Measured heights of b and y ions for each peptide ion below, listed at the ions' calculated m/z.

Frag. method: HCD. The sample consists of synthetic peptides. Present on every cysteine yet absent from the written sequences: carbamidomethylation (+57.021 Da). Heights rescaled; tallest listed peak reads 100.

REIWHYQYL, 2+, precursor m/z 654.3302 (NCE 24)
132.102 3 y1
286.151 1 b2
295.165 10 y2
361.690 11 b5(2+)
399.235 6 b3
423.224 5 y3
443.222 16 b6(2+)
507.251 100 b7(2+)
585.314 9 b4
586.287 6 y4
588.783 69 b8(2+)
722.373 24 b5
885.437 27 b6
909.425 2 y6
1013.495 14 b7

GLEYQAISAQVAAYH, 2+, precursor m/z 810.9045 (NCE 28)
156.077 26 y1
171.113 47 b2
300.155 64 b3
319.140 27 y2
380.193 1 y7(2+)
390.177 32 y3
423.709 1 y8(2+)
461.214 35 y4
463.219 16 b4
480.251 5 y9(2+)
560.283 21 y5
579.799 2 y11(2+)
591.277 9 b5
661.330 4 y12(2+)
662.314 29 b6
688.341 13 y6
759.378 27 y7
775.398 11 b7
846.410 100 y8
862.430 3 b8
933.468 2 b9
959.495 56 y9
1030.532 65 y10
1061.526 1 b10
1158.590 18 y11
1160.595 1 b11
1231.632 1 b12
1321.654 11 y12
1450.696 1 y13

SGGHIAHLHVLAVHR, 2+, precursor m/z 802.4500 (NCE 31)
175.119 35 y1
312.178 15 y2
339.141 88 b4
411.246 10 y3
452.225 49 b5
455.736 2 b9(2+)
482.283 18 y4
523.262 49 b6
541.323 3 y9(2+)
576.841 8 y10(2+)
595.367 25 y5
597.331 3 b12(2+)
633.383 13 y11(2+)
660.321 38 b7
694.436 27 y6
701.913 12 y12(2+)
730.423 11 y13(2+)
758.934 6 y14(2+)
773.405 30 b8
831.495 81 y7
910.464 17 b9
944.579 62 y8
1009.533 14 b10
1081.638 82 y9
1122.617 10 b11
1152.675 100 y10
1193.654 10 b12
1265.759 24 y11
1292.722 10 b13
1429.781 10 b14

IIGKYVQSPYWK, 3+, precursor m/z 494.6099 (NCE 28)
147.113 6 y1
227.175 13 b2
284.197 1 b3
297.158 5 y4(2+)
333.192 9 y2
337.715 1 b6(2+)
340.674 1 y5(2+)
401.745 1 b7(2+)
404.703 1 y6(2+)
412.292 1 b4
445.261 1 b8(2+)
493.787 1 b9(2+)
496.255 3 y3
535.769 1 y8(2+)
593.308 18 y4
599.816 7 y9(2+)
628.327 100 y10(2+)
668.358 1 b11(2+)
674.424 1 b6
680.340 19 y5
684.869 54 y11(2+)
802.482 1 b7
808.399 13 y6
889.514 1 b8
907.467 13 y7
1070.531 19 y8
1149.630 1 b10
1198.625 1 y9
1255.647 1 y10

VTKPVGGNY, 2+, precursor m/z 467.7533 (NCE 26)
182.081 62 y1
201.123 58 b2
296.124 12 y2
320.195 1 b7(2+)
329.218 8 b3
353.146 3 y3
367.695 1 y7(2+)
377.216 12 b8(2+)
410.167 9 y4
418.219 5 y8(2+)
426.271 2 b4
509.235 2 y5
525.340 13 b5
582.361 5 b6
606.288 53 y6
639.382 13 b7
734.383 100 y7
753.425 45 b8
835.431 75 y8

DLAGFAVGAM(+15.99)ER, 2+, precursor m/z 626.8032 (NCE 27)
175.119 26 y1
229.118 56 b2
300.155 27 b3
304.162 12 y2
357.177 33 b4
448.718 3 y8(2+)
451.197 5 y3
512.748 4 y10(2+)
522.234 14 y4
575.282 20 b6
579.255 100 y5
674.351 12 b7
678.324 65 y6
749.361 76 y7
896.429 26 y8
953.451 54 y9
1024.488 13 y10

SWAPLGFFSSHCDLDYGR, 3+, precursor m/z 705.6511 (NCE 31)
175.119 6 y1
232.140 6 y2
274.119 100 b2
345.156 16 b3
395.204 60 y3
510.231 8 y4
518.219 9 y8(2+)
561.735 4 y9(2+)
605.251 10 y10(2+)
623.315 21 y5
678.786 22 y11(2+)
738.342 12 y6
752.320 17 y12(2+)
780.830 81 y13(2+)
837.372 38 y14(2+)
885.899 87 y15(2+)
898.372 26 y7
921.417 46 y16(2+)
1035.431 19 y8
1122.463 17 y9
1209.495 26 y10
1356.564 17 y11
1377.604 2 b12
1503.632 2 y12
1560.654 7 y13

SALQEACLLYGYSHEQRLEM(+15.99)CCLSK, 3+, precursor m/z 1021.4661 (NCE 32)
147.113 27 y1
159.076 57 b2
234.145 28 y2
272.160 73 b3
347.229 14 y3
400.219 27 b4
507.260 16 y4
529.262 34 b5
600.299 22 b6
667.290 20 y5
760.329 18 b7
814.326 9 y6
847.376 25 y13(2+)
873.413 11 b8
925.923 42 b16(2+)
928.908 16 y14(2+)
957.419 95 y15(2+)
1038.950 100 y16(2+)
1095.492 86 y17(2+)
1152.035 50 y18(2+)
1232.050 66 y19(2+)
1267.568 74 y20(2+)
1332.090 68 y21(2+)
1396.119 23 y22(2+)
1469.655 14 y11
1693.745 15 y13

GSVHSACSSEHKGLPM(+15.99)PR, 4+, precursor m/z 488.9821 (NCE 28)
145.061 14 b2
175.119 2 y1
258.634 94 y4(2+)
270.132 4 b6(2+)
272.172 51 y2
317.845 10 y8(3+)
350.148 14 b7(2+)
360.859 7 y9(3+)
381.188 15 b4
389.869 13 y10(3+)
393.664 3 b8(2+)
407.734 13 y7(2+)
418.880 15 y11(3+)
419.207 26 y3
468.220 9 b5
472.224 20 y12(3+)
476.263 53 y8(2+)
479.889 19 b14(3+)
495.903 8 y13(3+)
512.240 11 b15(3+)
516.260 93 y4
524.913 18 y14(3+)
539.257 29 b6
540.785 22 y9(2+)
561.252 11 b16(3+)
570.600 76 y15(3+)
584.301 67 y10(2+)
603.623 32 y16(3+)
627.817 100 y11(2+)
629.344 8 y5
632.633 12 y17(3+)
634.278 11 b12(2+)
662.789 24 b13(2+)
686.365 45 y6
699.288 18 b7
707.832 30 y12(2+)
719.331 38 b14(2+)
743.350 3 y13(2+)
786.320 9 b8
786.867 21 y14(2+)
814.460 14 y7
1002.395 3 b10

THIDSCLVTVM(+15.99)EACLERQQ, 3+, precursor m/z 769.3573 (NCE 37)
147.076 13 y1
239.114 82 b2
352.198 40 b3
431.236 56 y3
467.225 23 b4
514.247 19 b9(2+)
554.257 10 b5
560.279 53 y4
673.363 36 y5
714.288 75 b6
827.372 100 b7
833.393 89 y6
904.431 79 y7
926.440 54 b8
1027.488 23 b9
1033.473 58 y8
1034.479 29 y17(2+)
1180.509 13 y9

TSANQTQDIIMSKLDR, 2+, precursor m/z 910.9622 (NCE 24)
175.119 63 y1
189.087 16 b2
290.146 14 y2
374.167 33 b4
403.230 42 y3
502.226 41 b5
531.325 42 y4
603.273 13 b6
618.357 73 y5
724.382 28 y12(2+)
749.397 100 y6
781.404 87 y13(2+)
816.922 63 y14(2+)
846.359 41 b8
860.438 12 y15(2+)
862.482 84 y7
959.443 28 b9
975.566 75 y8
1072.527 14 b10
1090.593 50 y9
1218.651 65 y10
1319.699 91 y11

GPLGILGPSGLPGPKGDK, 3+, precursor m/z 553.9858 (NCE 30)
147.113 22 y1
155.081 42 b2
268.166 13 b3
319.161 7 y3
325.187 15 b4
349.695 36 y7(2+)
434.748 5 y9(2+)
438.271 25 b5
526.790 45 y11(2+)
551.355 11 b6
555.301 78 y12(2+)
601.330 8 y6
611.843 60 y13(2+)
668.385 11 y14(2+)
696.896 35 y15(2+)
698.383 100 y7
753.438 14 y16(2+)
849.483 13 b10
868.489 8 y9
955.521 10 y10
1052.573 6 y11
1109.595 15 y12

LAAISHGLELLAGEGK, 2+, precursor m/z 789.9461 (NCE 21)
147.113 7 y1
185.128 13 b2
204.134 56 y2
256.166 51 b3
333.177 8 y3
369.250 29 b4
390.198 46 y4
456.282 17 b5
461.235 38 y5
562.309 21 y11(2+)
574.320 23 y6
593.341 52 b6
605.825 60 y12(2+)
662.367 57 y13(2+)
687.404 17 y7
688.383 7 b14(2+)
697.886 100 y14(2+)
733.404 26 y15(2+)
763.446 25 b8
816.446 24 y8
892.489 22 b9
986.552 87 y10
1005.573 24 b10
1118.657 39 b11
1123.611 56 y11
1189.694 34 b12
1210.643 96 y12
1246.715 6 b13
1375.758 46 b14
1432.779 7 b15